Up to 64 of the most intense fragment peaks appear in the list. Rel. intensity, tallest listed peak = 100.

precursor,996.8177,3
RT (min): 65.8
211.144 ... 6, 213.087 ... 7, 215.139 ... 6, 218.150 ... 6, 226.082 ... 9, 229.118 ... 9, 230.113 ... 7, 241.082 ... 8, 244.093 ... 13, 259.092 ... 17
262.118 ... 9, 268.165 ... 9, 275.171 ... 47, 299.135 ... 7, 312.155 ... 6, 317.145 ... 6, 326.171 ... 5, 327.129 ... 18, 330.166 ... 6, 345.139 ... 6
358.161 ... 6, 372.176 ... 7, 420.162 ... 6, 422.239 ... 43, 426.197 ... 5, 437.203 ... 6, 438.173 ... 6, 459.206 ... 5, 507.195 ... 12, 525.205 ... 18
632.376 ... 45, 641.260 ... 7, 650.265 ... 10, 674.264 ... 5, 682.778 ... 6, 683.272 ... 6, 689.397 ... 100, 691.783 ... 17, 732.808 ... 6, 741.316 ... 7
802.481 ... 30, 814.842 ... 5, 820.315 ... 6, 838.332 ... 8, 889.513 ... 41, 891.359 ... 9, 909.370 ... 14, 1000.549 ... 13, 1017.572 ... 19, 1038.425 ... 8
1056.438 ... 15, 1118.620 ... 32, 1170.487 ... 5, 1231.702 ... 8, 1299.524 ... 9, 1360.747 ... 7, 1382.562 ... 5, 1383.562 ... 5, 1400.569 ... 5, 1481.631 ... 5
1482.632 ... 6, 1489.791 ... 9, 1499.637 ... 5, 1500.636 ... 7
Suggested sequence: ENGHSPSEAFNETVEELTQSLGPLFGAK [99%]
Modified residues: none
Formula: C130H198N34O47
Monoisotopic mass: 2987.4149 Da
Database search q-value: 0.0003
Observed mass: 2987.431 Da
Fragment annotation:
211.144 ... 6 (PL internal), 213.087 ... 7 (n/a), 215.139 ... 6 (LT internal), 218.150 ... 6 (y2), 226.082 ... 9 (b2-H2O), 229.118 ... 9 (VE internal), 230.113 ... 7 (TQ internal), 241.082 ... 8 (EE-H2O internal), 244.093 ... 13 (b2), 259.092 ... 17 (EE internal)
262.118 ... 9 (FN internal), 268.165 ... 9 (y5(2+)), 275.171 ... 47 (y3), 299.135 ... 7 (TQS-H2O internal), 312.155 ... 6 (ETV-H2O internal), 317.145 ... 6 (TQS internal), 326.171 ... 5 (n/a), 327.129 ... 18 (NET-H2O internal), 330.166 ... 6 (ETV internal), 345.139 ... 6 (NET internal)
358.161 ... 6 (VEE internal), 372.176 ... 7 (EEL internal), 420.162 ... 6 (b4-H2O), 422.239 ... 43 (y4), 426.197 ... 5 (n/a), 437.203 ... 6 (n/a), 438.173 ... 6 (b4), 459.206 ... 5 (ETVE internal), 507.195 ... 12 (b5-H2O), 525.205 ... 18 (b5)
632.376 ... 45 (y6), 641.260 ... 7 (b12-H2O(2+)), 650.265 ... 10 (b12(2+)), 674.264 ... 5 (n/a), 682.778 ... 6 (n/a), 683.272 ... 6 (n/a), 689.397 ... 100 (y7), 691.783 ... 17 (b13-H2O(2+)), 732.808 ... 6 (n/a), 741.316 ... 7 (b14-H2O(2+))
802.481 ... 30 (y8), 814.842 ... 5 (b15(2+)), 820.315 ... 6 (b8-H2O), 838.332 ... 8 (b8), 889.513 ... 41 (y9), 891.359 ... 9 (b9-H2O), 909.370 ... 14 (b9), 1000.549 ... 13 (y10-NH3), 1017.572 ... 19 (y10), 1038.425 ... 8 (b10-H2O)
1056.438 ... 15 (b10), 1118.620 ... 32 (y11), 1170.487 ... 5 (b11), 1231.702 ... 8 (y12), 1299.524 ... 9 (b12), 1360.747 ... 7 (y13), 1382.562 ... 5 (b13-H2O), 1383.562 ... 5 (b13-H2O isotope), 1400.569 ... 5 (b13), 1481.631 ... 5 (b14-H2O)
1482.632 ... 6 (b14-H2O isotope), 1489.791 ... 9 (y14), 1499.637 ... 5 (b14), 1500.636 ... 7 (b14 isotope)

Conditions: Protease: trypsin. Measured on Q Exactive (HCD).